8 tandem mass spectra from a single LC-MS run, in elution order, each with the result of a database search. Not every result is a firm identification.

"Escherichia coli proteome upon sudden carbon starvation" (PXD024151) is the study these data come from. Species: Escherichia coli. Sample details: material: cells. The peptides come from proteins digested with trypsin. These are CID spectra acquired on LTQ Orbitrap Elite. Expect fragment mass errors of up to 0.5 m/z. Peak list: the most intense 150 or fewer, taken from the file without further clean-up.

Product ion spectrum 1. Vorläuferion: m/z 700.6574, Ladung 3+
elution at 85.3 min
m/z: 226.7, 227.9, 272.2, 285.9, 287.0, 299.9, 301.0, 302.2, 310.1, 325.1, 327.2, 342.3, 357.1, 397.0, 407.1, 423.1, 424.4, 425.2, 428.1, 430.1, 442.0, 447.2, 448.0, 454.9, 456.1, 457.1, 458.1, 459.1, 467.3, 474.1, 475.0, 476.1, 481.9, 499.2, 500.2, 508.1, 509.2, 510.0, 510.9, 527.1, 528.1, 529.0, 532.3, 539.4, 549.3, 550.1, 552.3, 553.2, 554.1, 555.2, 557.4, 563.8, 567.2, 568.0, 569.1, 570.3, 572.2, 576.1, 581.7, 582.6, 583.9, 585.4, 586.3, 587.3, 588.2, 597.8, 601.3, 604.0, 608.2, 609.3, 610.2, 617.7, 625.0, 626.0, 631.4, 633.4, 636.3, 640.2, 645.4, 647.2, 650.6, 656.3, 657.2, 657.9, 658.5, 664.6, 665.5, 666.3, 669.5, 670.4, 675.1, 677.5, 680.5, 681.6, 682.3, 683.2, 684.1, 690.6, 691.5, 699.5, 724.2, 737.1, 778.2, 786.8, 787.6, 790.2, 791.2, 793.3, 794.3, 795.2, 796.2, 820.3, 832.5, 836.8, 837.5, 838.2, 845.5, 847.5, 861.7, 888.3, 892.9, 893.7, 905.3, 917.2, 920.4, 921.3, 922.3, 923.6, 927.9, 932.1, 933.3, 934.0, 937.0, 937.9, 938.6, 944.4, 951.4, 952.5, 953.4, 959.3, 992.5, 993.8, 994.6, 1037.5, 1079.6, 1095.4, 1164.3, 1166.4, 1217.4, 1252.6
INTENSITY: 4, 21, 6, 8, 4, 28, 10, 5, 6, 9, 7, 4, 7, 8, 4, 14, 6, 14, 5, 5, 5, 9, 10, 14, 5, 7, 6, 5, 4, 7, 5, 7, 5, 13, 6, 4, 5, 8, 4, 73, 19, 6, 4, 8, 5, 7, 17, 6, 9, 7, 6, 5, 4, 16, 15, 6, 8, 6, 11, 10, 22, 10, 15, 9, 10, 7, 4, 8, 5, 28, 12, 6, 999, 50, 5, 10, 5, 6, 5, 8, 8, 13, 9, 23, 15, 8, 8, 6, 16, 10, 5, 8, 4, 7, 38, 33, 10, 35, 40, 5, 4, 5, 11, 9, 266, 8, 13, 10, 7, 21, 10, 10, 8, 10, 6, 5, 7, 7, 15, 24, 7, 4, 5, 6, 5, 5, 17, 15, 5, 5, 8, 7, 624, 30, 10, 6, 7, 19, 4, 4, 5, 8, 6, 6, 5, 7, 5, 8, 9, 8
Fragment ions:
b3: 227.9
b6: 527.1
b6 iso1: 528.1
y11++: 609.3
y18+++: 625.0
y15++: 787.6
y17++: 888.3
y18++: 937.0
Putative peptide: AGVPCVPGSDGPLGDDMDKNR, fairly confident, 90%
Monoisotopic mass: 2098.9412 Da
Bonds covered: 4 of 20
Protein's organism: Escherichia coli
Neutral mass: 2098.950 Da

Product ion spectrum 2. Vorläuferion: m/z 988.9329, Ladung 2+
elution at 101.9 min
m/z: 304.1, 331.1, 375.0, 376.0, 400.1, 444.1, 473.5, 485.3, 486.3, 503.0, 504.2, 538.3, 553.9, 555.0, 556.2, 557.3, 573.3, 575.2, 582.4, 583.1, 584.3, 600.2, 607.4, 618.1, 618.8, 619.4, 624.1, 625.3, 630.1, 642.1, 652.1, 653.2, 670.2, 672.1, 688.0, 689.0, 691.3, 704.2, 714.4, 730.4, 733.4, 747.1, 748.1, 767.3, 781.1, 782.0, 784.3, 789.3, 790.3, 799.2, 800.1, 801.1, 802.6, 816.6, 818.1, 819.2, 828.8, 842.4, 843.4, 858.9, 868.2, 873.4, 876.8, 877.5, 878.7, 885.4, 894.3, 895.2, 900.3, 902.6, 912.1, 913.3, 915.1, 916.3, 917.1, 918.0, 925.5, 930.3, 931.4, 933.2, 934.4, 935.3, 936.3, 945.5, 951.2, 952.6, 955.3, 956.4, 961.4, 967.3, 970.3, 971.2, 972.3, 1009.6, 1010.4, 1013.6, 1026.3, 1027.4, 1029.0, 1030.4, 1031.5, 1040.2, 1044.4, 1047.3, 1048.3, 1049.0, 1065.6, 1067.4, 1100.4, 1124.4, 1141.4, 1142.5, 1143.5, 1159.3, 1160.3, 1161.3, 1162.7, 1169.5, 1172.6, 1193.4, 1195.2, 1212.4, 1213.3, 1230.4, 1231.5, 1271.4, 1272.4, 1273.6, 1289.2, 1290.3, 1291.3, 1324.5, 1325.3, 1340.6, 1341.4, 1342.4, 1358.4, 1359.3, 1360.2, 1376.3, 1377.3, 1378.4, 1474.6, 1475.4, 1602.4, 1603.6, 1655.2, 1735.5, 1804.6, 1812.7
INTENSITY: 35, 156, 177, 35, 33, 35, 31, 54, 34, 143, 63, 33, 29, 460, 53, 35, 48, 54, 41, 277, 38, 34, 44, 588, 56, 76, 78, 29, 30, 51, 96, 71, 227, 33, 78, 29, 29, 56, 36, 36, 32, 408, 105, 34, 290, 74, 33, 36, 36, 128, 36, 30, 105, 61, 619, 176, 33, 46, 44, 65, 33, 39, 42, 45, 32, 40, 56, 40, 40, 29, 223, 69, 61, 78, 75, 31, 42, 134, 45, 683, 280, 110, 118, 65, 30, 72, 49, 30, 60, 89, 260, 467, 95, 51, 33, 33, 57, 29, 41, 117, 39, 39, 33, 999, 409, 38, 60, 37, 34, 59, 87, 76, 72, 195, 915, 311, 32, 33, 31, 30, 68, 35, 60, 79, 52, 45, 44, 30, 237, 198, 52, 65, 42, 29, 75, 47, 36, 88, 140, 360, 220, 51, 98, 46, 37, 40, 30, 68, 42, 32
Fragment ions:
y2: 304.1
y3: 375.0
y3 iso1: 376.0
y4: 503.0
y4 iso1: 504.2
b6-H2O: 583.1
b6-H2O iso1: 584.3
y5-H2O: 600.2
y5: 618.1
b7-H2O: 670.2
b7: 688.0
b7 iso1: 689.0
y6: 747.1
y6 iso1: 748.1
b8-H2O: 799.2
y7: 818.1
y7 iso1: 819.2
b9-H2O: 912.1
b9: 930.3
b9 iso1: 931.4
y8: 933.2
y8 iso1: 934.4
b10-H2O: 1026.3
b10-H2O iso1: 1027.4
y9: 1047.3
y9 iso1: 1048.3
b11-H2O: 1141.4
b11-H2O iso1: 1142.5
b11: 1159.3
y10: 1160.3
y10 iso1: 1161.3
b12-H2O: 1212.4
b12-NH3: 1213.3
b12: 1230.4
b12 iso1: 1231.5
y11-H2O: 1271.4
y11: 1289.2
y11 iso1: 1290.3
b13-H2O: 1341.4
y12-H2O: 1358.4
b13: 1359.3
y12: 1376.3
y12 iso1: 1377.3
b14: 1474.6
b14 iso1: 1475.4
b15: 1602.4
Putative peptide: EIGN(-17.03)GFSELNDAEDQAER, leaning, 65%; anything else, doubtful, 35%
Neutral mass: 1975.851 Da

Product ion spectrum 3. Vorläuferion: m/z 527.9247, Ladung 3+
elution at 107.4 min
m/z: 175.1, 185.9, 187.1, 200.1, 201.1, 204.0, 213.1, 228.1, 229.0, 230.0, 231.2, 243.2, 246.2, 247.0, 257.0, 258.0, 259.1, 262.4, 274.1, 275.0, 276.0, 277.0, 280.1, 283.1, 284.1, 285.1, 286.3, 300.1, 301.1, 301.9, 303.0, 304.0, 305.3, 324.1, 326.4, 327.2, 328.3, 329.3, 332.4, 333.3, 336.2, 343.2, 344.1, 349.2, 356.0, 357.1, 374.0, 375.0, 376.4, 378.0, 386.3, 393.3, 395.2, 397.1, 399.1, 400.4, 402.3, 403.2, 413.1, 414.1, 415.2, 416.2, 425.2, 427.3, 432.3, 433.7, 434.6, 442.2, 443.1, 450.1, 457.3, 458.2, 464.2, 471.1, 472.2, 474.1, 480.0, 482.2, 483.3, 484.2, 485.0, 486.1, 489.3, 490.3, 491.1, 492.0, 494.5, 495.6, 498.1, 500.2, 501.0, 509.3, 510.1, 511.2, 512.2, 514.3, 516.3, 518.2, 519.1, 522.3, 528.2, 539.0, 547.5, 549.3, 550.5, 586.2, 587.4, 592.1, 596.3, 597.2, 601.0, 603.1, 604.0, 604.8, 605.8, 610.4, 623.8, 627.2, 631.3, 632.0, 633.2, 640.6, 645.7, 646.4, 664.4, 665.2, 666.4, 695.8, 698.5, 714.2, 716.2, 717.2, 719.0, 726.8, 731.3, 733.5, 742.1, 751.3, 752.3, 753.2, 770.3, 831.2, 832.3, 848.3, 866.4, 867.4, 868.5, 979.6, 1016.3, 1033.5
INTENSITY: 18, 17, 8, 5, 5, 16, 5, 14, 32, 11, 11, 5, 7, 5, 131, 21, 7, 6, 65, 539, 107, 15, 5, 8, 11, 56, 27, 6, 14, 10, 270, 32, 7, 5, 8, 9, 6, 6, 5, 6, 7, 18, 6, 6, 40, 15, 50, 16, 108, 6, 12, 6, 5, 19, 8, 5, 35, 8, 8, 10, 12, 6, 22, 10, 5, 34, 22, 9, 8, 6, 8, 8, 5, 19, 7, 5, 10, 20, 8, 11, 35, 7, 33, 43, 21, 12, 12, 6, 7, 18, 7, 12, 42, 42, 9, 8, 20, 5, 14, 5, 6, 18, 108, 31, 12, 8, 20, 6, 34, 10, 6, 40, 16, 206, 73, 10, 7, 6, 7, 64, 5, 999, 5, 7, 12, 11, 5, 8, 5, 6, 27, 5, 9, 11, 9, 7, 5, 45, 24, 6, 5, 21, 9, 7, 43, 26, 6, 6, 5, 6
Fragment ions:
y2-NH3: 257.0
y2: 274.1
a2: 275.0
b2-H2O: 285.1
b2: 303.0
b3-H2O: 356.0
b3: 374.0
b3 iso1: 375.0
y6++: 376.4
y3: 402.3
y3 iso1: 403.2
y7++: 433.7
y8++: 490.3
y9++: 547.5
y4: 549.3
y4 iso1: 550.5
b5: 603.1
b5 iso1: 604.0
y10++: 604.8
y11++: 640.6
b6: 716.2
b6 iso1: 717.2
y6: 751.3
y6 iso1: 752.3
b7: 831.2
b7 iso1: 832.3
y7: 866.4
y7 iso1: 867.4
Putative peptide: (+26.02)-EFADNLDSDFKVR, leaning, 80%; anything else, doubtful, 20%
Neutral mass: 1580.752 Da

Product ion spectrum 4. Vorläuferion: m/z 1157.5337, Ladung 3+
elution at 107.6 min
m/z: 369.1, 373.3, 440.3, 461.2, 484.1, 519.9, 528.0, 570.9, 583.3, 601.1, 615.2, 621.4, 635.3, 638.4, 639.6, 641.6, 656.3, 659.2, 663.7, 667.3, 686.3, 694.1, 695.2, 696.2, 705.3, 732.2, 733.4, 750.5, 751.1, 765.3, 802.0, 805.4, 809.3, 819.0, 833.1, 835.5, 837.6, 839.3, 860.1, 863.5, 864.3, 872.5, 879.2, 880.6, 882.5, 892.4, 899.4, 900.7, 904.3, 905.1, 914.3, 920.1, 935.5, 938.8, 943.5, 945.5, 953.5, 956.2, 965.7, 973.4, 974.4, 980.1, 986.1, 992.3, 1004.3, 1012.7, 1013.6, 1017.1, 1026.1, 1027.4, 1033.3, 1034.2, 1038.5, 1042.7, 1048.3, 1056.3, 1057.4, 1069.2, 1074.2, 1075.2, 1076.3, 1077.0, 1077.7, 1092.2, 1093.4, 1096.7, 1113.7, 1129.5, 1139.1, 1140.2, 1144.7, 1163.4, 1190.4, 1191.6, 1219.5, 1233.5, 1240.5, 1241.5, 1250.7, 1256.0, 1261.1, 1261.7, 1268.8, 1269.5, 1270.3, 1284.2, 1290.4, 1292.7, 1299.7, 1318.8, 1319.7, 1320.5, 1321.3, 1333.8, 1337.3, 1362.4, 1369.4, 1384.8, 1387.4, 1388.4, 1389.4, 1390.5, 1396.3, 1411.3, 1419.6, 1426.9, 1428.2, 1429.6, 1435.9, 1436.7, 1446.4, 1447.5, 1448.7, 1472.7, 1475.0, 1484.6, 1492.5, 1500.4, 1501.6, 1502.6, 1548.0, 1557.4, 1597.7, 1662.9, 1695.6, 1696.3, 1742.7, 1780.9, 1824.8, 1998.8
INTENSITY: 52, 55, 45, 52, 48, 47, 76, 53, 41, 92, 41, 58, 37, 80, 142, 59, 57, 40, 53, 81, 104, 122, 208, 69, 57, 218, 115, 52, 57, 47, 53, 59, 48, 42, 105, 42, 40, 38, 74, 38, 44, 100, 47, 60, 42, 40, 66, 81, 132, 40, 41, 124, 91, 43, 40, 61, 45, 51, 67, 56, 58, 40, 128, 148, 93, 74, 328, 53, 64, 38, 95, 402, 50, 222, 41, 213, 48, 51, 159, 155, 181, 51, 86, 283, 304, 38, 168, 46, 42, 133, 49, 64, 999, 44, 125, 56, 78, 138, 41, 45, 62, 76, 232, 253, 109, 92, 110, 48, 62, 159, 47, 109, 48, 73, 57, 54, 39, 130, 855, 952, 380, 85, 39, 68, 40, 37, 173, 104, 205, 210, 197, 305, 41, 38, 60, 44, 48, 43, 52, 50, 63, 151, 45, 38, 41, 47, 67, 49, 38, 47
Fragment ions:
y4: 528.0
b6: 601.1
y13++: 694.1
y6: 732.2
b8: 833.1
y8: 904.3
y8 iso1: 905.1
b18-H2O++ or b18-NH3++: 920.1
b19++: 986.1
y9: 1033.3
b20++: 1042.7
b11-H2O: 1074.2
y20++: 1077.0
b11: 1092.2
y22++: 1190.4
b24++: 1219.5
y11: 1233.5
y23++: 1240.5
y24++: 1269.5
b25++: 1284.2
y12: 1290.4
y13-H2O: 1369.4
y13: 1387.4
y27++: 1435.9
b14: 1446.4
y14: 1500.4
y16: 1742.7
Putative peptide: TADAELCETGTPEQPGKQNLPGAEEGDGFFYAK, confident, 99%
Monoisotopic mass: 3469.5620 Da
Bonds covered: 16 of 32
Protein's organism: Escherichia coli
Neutral mass: 3469.579 Da

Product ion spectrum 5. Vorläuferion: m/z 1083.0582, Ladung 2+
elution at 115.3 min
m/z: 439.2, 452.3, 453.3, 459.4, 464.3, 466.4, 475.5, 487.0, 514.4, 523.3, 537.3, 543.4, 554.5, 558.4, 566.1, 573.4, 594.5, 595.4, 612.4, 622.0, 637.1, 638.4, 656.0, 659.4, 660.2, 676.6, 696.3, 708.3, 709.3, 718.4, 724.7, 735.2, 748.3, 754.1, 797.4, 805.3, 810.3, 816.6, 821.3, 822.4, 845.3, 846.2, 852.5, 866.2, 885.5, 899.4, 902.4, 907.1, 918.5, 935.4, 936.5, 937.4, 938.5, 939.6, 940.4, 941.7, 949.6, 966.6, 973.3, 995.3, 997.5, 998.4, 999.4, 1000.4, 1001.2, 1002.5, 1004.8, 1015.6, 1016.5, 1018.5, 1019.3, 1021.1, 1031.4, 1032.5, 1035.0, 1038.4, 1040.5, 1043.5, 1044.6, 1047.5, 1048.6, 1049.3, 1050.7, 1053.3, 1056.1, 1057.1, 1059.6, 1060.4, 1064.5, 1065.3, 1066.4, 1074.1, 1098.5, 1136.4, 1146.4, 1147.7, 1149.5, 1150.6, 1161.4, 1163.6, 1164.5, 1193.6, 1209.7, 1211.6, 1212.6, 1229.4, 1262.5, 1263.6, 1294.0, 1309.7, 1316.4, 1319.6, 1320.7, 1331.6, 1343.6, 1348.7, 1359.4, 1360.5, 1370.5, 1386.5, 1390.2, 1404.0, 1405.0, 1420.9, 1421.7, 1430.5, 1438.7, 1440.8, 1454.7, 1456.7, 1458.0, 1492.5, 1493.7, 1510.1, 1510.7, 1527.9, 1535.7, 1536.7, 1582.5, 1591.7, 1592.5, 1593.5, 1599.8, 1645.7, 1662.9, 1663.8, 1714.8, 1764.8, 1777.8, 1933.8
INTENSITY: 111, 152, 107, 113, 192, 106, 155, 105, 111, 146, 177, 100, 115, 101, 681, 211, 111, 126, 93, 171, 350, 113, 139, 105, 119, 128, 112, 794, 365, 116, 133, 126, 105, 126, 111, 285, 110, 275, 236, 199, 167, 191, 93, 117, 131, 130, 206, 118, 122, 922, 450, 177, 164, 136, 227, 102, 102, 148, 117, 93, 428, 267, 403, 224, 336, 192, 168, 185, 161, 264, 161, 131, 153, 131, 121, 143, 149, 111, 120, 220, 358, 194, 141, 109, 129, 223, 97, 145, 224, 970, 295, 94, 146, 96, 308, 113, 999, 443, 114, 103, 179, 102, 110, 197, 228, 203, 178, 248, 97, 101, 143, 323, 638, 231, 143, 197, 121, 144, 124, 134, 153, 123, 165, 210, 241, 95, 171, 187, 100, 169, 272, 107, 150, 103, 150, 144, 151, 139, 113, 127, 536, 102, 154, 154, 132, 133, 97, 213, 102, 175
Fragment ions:
y4: 452.3
y5: 566.1
y6: 637.1
y7: 708.3
y7 iso1: 709.3
y8: 821.3
b9: 845.3
b10: 902.4
y9: 935.4
y9 iso1: 936.5
b11-H2O: 997.5
b11: 1015.6
y10: 1048.6
b12-H2O: 1098.5
y11: 1149.5
y11 iso1: 1150.6
b13-NH3: 1212.6
b13: 1229.4
y12: 1262.5
y13: 1319.6
b14: 1343.6
b15-H2O: 1438.7
b15: 1456.7
b16-NH3: 1510.7
y16: 1591.7
y17: 1662.9
y17 iso1: 1663.8
Putative peptide: SEALTAGNTGLTLNIAANYGGR isolated at M+1, fairly confident, 85%; SEALTAGNTGLTLN(+0.98)IAANYGGR, doubtful, 10%
A deamidated peptide is hard to tell from a heavier isotope of the unmodified one.
Monoisotopic mass: 2163.0920 Da
Bonds covered: 12 of 21
Protein's organism: Escherichia coli
Neutral mass: 2164.102 Da (M+1 peak)

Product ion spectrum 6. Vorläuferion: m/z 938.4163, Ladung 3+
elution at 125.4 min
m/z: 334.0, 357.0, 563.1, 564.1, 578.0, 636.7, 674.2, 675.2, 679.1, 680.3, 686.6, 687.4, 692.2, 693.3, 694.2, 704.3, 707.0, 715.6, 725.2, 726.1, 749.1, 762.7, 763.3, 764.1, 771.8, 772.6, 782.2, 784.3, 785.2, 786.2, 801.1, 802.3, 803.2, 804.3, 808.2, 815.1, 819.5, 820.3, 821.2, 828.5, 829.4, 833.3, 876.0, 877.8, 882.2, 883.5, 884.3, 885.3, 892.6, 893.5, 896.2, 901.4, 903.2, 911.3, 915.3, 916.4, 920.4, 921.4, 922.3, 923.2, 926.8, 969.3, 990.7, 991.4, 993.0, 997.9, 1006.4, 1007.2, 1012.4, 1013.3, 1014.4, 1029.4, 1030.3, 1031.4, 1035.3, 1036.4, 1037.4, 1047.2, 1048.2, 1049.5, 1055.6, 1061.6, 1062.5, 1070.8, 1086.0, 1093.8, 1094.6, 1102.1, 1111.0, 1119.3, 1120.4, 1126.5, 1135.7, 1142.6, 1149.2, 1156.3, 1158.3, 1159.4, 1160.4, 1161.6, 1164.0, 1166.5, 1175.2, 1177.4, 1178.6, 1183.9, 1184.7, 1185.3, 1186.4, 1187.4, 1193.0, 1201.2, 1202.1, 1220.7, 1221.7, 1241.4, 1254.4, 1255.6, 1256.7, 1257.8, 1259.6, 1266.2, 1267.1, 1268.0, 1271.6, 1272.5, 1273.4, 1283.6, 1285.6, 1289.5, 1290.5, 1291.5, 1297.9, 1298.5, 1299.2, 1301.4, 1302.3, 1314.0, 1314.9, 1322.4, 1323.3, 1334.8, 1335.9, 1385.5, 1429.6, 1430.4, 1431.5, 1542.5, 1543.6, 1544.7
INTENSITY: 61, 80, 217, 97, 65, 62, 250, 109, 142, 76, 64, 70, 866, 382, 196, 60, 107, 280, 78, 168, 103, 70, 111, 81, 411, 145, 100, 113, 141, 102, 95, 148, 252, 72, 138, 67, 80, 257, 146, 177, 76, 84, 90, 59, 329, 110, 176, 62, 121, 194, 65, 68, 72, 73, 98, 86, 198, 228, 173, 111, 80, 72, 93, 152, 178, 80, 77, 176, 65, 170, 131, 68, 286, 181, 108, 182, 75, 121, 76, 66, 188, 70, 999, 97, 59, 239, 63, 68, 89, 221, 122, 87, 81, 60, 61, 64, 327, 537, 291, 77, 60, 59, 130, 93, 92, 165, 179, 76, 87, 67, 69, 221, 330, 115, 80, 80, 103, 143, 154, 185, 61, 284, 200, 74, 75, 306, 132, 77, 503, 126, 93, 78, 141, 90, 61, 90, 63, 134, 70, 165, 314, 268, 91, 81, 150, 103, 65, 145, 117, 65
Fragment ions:
b3: 334.0
y6: 679.1
y6 iso1: 680.3
b6: 704.3
y12++: 726.1
y7: 808.2
b7: 833.3
y9: 1036.4
y9 iso1: 1037.4
y17++: 1055.6
b21++: 1283.6
Putative peptide: SMDLEQEC(+57.02)EQLREELN(+0.98)ETNSETK, tentative, 60%; SMDLEQEC(+57.02)EQLREELNETNSETK isolated at M+1, doubtful, 15%; SMDLEQEC(+57.02)EQ(+0.98)LREELNETNSETK, doubtful, 10%; anything else, doubtful, 15%
Neutral mass: 2812.227 Da

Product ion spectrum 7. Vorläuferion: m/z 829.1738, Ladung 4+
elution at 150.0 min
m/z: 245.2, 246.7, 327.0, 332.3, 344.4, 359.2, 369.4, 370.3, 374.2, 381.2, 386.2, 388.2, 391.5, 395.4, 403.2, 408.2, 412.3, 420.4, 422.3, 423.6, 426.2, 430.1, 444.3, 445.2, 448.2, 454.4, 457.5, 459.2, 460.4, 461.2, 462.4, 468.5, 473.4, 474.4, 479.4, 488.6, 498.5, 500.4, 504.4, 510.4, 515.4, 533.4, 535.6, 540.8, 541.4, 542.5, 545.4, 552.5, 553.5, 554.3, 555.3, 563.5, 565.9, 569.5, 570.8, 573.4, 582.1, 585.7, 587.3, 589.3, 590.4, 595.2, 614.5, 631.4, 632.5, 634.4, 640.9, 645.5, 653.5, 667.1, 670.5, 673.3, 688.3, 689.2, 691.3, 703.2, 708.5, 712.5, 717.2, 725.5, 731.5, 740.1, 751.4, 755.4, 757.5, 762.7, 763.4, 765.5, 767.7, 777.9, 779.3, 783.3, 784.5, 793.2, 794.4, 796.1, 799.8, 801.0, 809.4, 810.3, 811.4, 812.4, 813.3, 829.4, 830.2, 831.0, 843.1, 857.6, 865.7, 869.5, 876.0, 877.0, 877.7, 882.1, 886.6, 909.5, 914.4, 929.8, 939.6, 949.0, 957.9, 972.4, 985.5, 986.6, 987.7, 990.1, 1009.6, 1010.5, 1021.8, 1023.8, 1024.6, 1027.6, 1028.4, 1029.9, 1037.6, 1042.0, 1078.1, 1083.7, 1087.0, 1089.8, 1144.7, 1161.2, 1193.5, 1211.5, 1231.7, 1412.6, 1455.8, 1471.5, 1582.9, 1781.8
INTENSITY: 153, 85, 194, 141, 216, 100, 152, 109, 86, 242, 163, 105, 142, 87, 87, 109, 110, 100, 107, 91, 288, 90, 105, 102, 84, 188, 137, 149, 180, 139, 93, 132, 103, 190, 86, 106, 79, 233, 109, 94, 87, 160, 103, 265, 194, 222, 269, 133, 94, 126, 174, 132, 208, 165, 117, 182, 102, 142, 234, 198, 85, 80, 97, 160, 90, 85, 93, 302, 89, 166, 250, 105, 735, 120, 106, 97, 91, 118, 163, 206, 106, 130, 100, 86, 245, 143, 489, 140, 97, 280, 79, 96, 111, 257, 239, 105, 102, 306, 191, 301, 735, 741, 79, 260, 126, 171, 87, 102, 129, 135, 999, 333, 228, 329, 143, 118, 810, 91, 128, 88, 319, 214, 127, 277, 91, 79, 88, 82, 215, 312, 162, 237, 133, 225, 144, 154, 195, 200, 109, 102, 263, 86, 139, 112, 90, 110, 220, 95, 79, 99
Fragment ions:
b2: 245.2
b3: 359.2
y3: 403.2
y4: 460.4
b5-H2O: 555.3
b5: 573.4
y5: 589.3
y5 iso1: 590.4
b6: 688.3
b6 iso1: 689.2
y22+++: 876.0
b15++ or y23+++: 914.4
y16++: 957.9
y26+++: 1023.8
b9: 1027.6
b25++: 1455.8
Putative peptide: FPNDVDPIETRDWLQAIESVIREEGVER isolated at M+1, confident, 98%
Monoisotopic mass: 3311.6422 Da
Bonds covered: 9 of 27
Protein's organism: Escherichia coli
Neutral mass: 3312.666 Da (M+1 peak)

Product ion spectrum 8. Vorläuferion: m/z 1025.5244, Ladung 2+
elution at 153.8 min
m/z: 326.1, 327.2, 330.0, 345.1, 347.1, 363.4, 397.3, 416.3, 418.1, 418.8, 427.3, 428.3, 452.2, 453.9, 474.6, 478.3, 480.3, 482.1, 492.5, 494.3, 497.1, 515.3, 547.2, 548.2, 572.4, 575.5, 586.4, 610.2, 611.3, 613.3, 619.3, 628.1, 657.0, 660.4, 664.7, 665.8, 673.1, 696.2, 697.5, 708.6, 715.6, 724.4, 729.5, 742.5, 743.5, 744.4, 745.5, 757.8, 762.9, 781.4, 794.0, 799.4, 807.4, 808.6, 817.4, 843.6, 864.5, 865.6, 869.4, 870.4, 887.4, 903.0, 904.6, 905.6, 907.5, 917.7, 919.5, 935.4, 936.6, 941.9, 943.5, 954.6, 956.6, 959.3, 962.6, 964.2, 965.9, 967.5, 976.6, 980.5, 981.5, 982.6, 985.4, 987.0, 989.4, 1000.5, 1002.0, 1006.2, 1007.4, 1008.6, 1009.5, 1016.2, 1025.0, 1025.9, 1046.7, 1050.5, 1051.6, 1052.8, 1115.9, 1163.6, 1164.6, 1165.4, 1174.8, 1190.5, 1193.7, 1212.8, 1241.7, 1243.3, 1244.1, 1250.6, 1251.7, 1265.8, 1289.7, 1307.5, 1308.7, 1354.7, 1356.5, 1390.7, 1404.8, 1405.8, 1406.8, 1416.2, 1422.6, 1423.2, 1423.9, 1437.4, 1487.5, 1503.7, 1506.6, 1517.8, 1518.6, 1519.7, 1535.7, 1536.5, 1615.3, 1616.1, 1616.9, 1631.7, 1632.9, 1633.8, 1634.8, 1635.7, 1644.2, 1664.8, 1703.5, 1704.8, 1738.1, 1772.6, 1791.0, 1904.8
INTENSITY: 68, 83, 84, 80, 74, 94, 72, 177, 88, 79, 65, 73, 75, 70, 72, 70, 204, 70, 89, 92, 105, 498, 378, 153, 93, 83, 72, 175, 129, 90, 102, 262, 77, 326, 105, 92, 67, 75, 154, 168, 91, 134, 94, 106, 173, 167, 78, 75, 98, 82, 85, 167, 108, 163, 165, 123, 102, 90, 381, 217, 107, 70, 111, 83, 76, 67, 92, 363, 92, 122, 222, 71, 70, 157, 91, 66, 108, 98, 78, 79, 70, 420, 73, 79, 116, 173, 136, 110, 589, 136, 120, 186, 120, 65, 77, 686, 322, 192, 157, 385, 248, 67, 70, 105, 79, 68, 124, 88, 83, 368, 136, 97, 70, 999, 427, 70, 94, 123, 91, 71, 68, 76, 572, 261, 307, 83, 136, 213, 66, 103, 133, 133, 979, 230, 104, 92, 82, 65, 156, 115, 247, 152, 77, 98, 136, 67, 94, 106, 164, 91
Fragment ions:
b3: 345.1
y3: 347.1
y4: 418.1
b5-H2O: 497.1
b5: 515.3
y5: 547.2
y5 iso1: 548.2
b6-H2O: 610.2
y6: 660.4
y7: 807.4
b9-H2O: 869.4
b9-H2O iso1: 870.4
b9: 887.4
y8: 935.4
b10: 1000.5
y9: 1050.5
y9 iso1: 1051.6
y10: 1163.6
y10 iso1: 1164.6
y11: 1250.6
y11 iso1: 1251.7
y12-H2O: 1289.7
y12: 1307.5
y12 iso1: 1308.7
b13: 1390.7
y13: 1422.6
b14: 1503.7
y14-H2O: 1517.8
y14: 1535.7
y14 iso1: 1536.5
y15: 1634.8
y15 iso1: 1635.7
Putative peptide: N(+0.98)TQAVLDGSLDQFIEASLK, fairly confident, 85%; NTQ(+0.98)AVLDGSLDQFIEASLK, doubtful, 15%
Positional isomers that this scan does not fully resolve.
Monoisotopic mass: 2049.0266 Da
Bonds covered: 14 of 18
Protein's organism: Escherichia coli
Neutral mass: 2049.034 Da